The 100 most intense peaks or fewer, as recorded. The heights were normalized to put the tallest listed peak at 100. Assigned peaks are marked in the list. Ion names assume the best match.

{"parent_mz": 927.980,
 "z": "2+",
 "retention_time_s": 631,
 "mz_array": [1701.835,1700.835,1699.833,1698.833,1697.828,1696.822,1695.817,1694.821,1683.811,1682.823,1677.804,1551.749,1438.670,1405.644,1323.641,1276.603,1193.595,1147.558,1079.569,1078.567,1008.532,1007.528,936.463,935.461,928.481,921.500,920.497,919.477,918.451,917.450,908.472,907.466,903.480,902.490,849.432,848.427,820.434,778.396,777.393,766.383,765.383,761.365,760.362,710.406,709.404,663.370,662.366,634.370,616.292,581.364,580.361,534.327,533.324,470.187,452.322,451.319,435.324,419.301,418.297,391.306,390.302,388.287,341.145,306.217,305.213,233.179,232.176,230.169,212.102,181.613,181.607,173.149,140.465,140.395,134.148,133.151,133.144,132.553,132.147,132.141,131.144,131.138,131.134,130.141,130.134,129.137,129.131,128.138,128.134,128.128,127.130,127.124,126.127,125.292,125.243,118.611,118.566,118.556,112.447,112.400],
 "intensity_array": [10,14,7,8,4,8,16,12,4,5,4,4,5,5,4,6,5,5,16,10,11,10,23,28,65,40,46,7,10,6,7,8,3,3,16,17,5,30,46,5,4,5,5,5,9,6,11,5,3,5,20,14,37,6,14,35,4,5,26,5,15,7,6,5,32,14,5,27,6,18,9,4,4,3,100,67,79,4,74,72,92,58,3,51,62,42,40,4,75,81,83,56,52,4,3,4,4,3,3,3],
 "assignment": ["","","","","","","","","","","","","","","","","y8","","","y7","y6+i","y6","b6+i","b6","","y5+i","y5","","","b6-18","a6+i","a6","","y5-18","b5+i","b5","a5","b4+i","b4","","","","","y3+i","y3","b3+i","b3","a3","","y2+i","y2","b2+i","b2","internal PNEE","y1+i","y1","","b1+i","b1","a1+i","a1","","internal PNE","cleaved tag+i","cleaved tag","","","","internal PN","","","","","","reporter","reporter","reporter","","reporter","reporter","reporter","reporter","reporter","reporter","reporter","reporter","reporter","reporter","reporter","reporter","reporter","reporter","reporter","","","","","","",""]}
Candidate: [TMTpro]-LDEDASPNEEK[TMTpro] (0.99)
Mods: a TMTpro tag on the N-terminus and a TMTpro tag on K11 | Monoisotopic mass: 1853.9504 Da | Intensity explained: 82% | Bond coverage: 9 of 10 | Observed mass: 1853.945 Da

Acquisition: The sample was sourced from Homo sapiens. The sample: material: Merkel cell carcinoma cells. The proteins underwent trypsin digestion. Acquired on Orbitrap Eclipse with HCD.